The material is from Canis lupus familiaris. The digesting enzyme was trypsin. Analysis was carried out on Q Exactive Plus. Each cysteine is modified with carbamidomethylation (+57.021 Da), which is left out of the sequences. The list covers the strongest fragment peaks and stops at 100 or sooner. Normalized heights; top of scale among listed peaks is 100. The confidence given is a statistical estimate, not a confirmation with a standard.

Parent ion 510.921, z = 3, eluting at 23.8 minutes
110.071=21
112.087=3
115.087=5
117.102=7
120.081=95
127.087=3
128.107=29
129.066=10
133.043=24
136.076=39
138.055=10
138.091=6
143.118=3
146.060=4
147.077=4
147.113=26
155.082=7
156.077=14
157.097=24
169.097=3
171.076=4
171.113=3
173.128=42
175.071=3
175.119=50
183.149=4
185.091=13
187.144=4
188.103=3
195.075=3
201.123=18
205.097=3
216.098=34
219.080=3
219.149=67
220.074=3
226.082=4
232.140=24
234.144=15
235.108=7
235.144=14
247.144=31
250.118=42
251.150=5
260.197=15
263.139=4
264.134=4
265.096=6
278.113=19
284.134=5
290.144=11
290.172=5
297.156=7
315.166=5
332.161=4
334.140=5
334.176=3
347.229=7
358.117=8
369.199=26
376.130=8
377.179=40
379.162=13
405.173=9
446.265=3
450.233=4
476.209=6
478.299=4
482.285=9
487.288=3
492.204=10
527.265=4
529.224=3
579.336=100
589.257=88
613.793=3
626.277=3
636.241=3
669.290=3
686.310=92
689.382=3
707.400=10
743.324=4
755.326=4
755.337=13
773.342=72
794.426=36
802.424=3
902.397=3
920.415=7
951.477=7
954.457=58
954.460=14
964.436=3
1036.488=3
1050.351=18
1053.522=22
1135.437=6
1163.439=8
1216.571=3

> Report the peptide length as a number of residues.
Residues: 13.

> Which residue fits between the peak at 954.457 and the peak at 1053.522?
The step is 99.065; valine (V) has residue mass 99.068 and matches it.

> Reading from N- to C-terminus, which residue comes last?
Arginine, symbol R.

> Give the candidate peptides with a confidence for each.
VTNYVCSQPLHGR, 99%

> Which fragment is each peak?
579.336 y5+, 954.457 y8+, 175.119 y1+, 173.128 a2+, 136.076 imm(Y), 794.426 y7+, 369.199 y3+, 133.043 imm(C(cam)), 232.140 y2+, 1053.522 y9+, 110.071 imm(H), 201.123 b2+, 379.162 int(TNY), 707.400 y6+, 482.285 y4+, 358.117 int(CSQ-H2O), 376.130 int(CSQ), 297.156 b3-H2O+, 290.172 y5++, 315.166 b3+, 527.265 y9++, 112.087 imm(R-NH3)
Probably co-isolated: VFSPPDSDR/2 at m/z 510.24, with 247.144 b2+, 290.144 y2+, 334.176 b3+, 377.179 y3+, 492.204 y4+, 589.257 y5+, 686.310 y6+, 773.342 y7+, 920.415 y8+